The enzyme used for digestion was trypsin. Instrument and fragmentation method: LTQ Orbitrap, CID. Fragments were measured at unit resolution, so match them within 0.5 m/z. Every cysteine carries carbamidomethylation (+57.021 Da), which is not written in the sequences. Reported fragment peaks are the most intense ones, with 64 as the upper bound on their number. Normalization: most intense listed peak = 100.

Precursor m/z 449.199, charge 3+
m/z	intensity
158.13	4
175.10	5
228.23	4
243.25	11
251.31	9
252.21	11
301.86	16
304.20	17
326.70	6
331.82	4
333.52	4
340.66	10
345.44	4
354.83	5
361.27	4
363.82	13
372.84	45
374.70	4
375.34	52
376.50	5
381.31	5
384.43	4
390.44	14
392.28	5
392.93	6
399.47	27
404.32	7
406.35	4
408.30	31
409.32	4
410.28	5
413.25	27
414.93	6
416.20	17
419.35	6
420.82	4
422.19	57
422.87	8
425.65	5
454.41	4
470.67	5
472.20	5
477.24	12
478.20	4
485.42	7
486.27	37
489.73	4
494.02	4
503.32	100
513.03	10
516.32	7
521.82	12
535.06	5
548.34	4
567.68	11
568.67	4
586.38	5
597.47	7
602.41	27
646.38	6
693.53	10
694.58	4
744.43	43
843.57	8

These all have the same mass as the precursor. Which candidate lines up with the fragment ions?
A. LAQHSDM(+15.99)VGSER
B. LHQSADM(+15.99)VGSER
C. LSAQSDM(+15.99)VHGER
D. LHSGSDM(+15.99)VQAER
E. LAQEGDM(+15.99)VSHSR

D

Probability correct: 99%
Marked peaks: 251.31 -> b2, 252.21 -> y4^2, 301.86 -> y5^2, 304.20 -> y2, 363.82 -> b7-H2O^2, 372.84 -> b7^2, 375.34 -> y3, 376.50 -> y3 13C, 413.25 -> b8-H2O^2, 422.19 -> b8^2, 477.24 -> b9-H2O^2, 486.27 -> b9^2, 503.32 -> y4, 513.03 -> b10-H2O^2, 521.82 -> b10^2, 548.34 -> y10^2, 586.38 -> b11^2, 597.47 -> b6, 602.41 -> y5, 744.43 -> b7, 843.57 -> b8